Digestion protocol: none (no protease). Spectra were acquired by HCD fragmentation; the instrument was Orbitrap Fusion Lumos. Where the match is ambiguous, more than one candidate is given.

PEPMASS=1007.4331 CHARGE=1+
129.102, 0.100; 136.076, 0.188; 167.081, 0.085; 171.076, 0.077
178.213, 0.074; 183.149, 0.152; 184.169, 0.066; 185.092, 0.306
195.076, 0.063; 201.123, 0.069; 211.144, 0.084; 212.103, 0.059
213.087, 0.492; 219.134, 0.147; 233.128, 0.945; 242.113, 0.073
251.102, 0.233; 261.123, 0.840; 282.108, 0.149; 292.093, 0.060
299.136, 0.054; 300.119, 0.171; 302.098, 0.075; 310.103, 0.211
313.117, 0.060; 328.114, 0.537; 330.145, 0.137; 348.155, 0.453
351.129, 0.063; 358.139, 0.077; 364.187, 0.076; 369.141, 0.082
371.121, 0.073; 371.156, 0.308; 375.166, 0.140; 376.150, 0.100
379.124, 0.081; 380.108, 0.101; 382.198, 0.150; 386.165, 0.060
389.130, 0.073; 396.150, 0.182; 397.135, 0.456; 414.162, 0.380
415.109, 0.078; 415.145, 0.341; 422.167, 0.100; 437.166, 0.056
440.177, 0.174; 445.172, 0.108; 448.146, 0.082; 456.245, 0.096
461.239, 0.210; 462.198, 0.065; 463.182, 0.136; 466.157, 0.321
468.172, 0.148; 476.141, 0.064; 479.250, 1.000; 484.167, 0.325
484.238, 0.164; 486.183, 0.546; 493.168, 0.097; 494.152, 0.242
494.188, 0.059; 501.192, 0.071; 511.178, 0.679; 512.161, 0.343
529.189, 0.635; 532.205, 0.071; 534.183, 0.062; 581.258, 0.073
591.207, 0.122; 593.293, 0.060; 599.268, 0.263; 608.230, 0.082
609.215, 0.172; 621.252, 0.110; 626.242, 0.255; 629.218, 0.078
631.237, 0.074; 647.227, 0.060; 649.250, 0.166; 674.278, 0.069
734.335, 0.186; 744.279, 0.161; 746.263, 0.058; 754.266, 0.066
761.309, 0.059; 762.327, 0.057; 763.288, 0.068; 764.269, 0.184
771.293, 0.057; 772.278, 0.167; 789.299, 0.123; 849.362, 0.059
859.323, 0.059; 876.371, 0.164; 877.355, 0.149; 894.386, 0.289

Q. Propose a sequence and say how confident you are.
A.
1) DPDSNPYSL	99%

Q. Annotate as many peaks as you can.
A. 219.134 [y2 +SL], 382.198 [y3 +Y], 479.250 [y4 +P], 593.293 [y5 +N], 213.087 [b2 +DP], 328.114 [b3 +D], 415.145 [b4 +S], 529.189 [b5 +N], 626.242 [b6 +P], 789.299 [b7 +Y], 201.123 [y2-H2O], 364.187 [y3-H2O], 461.239 [y4-H2O], 397.135 [b4-H2O], 511.178 [b5-H2O], 512.161 [b5-NH3], 608.230 [b6-H2O], 609.215 [b6-NH3], 771.293 [b7-H2O], 772.278 [b7-NH3], 185.092 [a2], 300.119 [a3], 501.192 [a5], 761.309 [a7], 299.136 [SNP internal], 330.145 [PYS-H2O internal], 348.155 [PYS internal], 375.166 [NPY internal], 414.162 [PDSN internal], 462.198 [SNPY internal], 674.278 [PDSNPY internal], 136.076 [imm Y]
Probable second peptide in the scan: LPSGEDYNL (1+, m/z 1007.47): 211.144 [b2], 484.238 [b5], 599.268 [b6], 762.327 [b7], 876.371 [b8], 894.386 [y8]